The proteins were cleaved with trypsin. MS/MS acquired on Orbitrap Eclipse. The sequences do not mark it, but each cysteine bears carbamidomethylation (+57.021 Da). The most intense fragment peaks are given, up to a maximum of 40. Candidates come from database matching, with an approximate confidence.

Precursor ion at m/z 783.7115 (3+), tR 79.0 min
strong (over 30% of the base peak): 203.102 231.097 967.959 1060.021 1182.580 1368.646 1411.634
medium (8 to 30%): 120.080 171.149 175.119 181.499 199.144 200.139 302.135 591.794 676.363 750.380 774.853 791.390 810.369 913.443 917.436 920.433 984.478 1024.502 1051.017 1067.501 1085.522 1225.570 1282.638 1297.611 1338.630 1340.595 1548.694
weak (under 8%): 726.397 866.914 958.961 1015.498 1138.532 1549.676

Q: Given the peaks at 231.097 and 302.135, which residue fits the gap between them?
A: They sit 71.038 apart, and that matches alanine (A) (residue mass 71.037).

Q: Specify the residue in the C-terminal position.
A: Arginine, i.e. R.

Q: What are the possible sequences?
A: TEALTTLAHADSAFEDSTLAER [almost certain]

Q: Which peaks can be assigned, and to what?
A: 175.119 -> y1, 676.363 -> y6, 791.390 -> y7, 920.433 -> y8, 1067.501 -> y9, 1138.532 -> y10, 1225.570 -> y11, 1340.595 -> y12, 1411.634 -> y13, 1548.694 -> y14, 774.853 -> y14^2, 810.369 -> y15^2, 866.914 -> y16^2, 917.436 -> y17^2, 967.959 -> y18^2, 1024.502 -> y19^2, 1060.021 -> y20^2, 231.097 -> b2, 302.135 -> b3, 1282.638 -> b13, 958.961 -> y18-H2O^2, 1015.498 -> y19-H2O^2, 1051.017 -> y20-H2O^2, 203.102 -> a2, 120.080 -> imm(F)
Probable second peptide in the scan: VVADPTAYGEIFER, charge 2, m/z 783.89; its peaks: 199.144 -> b2, 750.380 -> y6, 913.443 -> y7, 984.478 -> y8, 1085.522 -> y9, 1182.580 -> y10, 1297.611 -> y11, 1368.646 -> y12